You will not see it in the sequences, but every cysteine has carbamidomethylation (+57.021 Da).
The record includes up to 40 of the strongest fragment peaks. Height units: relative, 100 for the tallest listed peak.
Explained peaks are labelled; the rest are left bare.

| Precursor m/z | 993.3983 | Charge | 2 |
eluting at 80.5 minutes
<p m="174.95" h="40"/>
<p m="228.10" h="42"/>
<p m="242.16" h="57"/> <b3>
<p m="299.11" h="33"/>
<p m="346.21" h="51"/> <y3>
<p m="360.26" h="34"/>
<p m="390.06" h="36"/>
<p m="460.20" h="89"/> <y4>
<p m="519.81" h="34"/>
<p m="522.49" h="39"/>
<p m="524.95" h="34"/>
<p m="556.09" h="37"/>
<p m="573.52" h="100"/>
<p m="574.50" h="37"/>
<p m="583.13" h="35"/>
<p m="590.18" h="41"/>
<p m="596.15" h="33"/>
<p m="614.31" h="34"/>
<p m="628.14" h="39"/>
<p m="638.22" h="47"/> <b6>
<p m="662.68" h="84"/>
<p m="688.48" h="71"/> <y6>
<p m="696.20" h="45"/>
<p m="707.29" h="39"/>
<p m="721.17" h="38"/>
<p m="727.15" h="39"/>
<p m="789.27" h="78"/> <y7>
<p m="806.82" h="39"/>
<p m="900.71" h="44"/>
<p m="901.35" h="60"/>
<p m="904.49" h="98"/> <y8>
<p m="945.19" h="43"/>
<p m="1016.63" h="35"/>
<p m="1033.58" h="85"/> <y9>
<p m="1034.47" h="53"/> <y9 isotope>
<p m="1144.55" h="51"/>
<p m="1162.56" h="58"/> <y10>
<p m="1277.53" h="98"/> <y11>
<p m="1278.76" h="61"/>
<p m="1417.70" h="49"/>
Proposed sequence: AGLNDS(+79.97)ADEEDTDINGNR
Certainty: 0.99
Calculated monoisotopic mass: 1984.7647 Da; Explained intensity: 38%; Bond coverage: 10 of 17; Protein: Mitochondrial distribution and morphology protein 36 (MDM36, Q06820); Location: 37-54; Taxon: Saccharomyces cerevisiae; Order not shown by the fragments: A1-L3, N4-S6, D13-I14, G16-R18

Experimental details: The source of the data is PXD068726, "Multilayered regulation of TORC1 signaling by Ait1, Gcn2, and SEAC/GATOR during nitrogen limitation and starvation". This one is from Saccharomyces cerevisiae. Proteins reduced/alkylated (TCEP, iodoacetamide), digested with LysC then trypsin, C18 desalted, phosphopeptides enriched with Ti(IV)-IMAC (flow-through kept for total protein); label-free LC-MS/MS on Orbitrap Fusion Lumos. The enzyme used for digestion was trypsin. What were the spectra measured on? Orbitrap Fusion Lumos. MS2 resolution: low (0.5 m/z tolerance).